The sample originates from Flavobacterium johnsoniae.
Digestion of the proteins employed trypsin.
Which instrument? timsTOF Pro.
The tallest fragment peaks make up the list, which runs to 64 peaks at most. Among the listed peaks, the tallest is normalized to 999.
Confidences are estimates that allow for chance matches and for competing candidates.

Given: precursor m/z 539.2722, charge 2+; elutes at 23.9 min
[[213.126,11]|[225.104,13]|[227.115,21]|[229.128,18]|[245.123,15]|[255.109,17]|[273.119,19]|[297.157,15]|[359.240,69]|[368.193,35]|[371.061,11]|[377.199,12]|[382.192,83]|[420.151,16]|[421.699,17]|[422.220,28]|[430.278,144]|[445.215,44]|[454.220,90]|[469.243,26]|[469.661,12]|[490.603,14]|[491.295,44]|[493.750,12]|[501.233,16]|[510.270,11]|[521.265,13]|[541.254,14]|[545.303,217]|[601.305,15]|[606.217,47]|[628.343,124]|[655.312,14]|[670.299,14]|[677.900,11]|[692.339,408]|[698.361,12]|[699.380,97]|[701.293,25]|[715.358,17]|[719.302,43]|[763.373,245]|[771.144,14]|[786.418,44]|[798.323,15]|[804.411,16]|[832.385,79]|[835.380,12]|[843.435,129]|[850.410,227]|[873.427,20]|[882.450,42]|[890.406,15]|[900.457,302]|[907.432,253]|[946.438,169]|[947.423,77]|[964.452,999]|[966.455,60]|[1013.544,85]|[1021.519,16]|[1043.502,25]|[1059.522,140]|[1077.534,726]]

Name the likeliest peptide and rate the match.
IGGSAM[Oxidation]DAIAR 99%

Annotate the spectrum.
ion	m/z
y3 +IAR	359.240
y4 +A	430.278
y5 +D	545.303
y6 +M[Oxidation]	692.339
y7 +A	763.373
y7 2+	382.192
y8 +S	850.410
y9 +G	907.432
y9 2+	454.220
y10 +G	964.452
b8	719.302
b9 +I	832.385
y2-NH3	229.128
y6-CH4SO	628.343
y7-CH4SO	699.380
y9-CH4SO	843.435
y9-NH3	890.406
y9-CH4SO 2+	422.220
y9-H2O 2+	445.215
y10-CH4SO	900.457
y10-H2O	946.438
y10-NH3	947.423
b4-H2O	297.157
b5-H2O	368.193
b6-CH4SO	469.243
b8-H2O	701.293
precursor	1077.534
int GGSA	273.119

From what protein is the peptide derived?
ATP synthase subunit c (atpE, A0A1B2TZ51), residues 24 to 34.

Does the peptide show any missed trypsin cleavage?
None present.

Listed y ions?
y3, y4, y5, y6, y7, y8, y9 and y10.

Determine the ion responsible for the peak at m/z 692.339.
The peak at m/z 692.339 is the ion y6, which here means the last 6 residues (MDAIAR), charge 1+.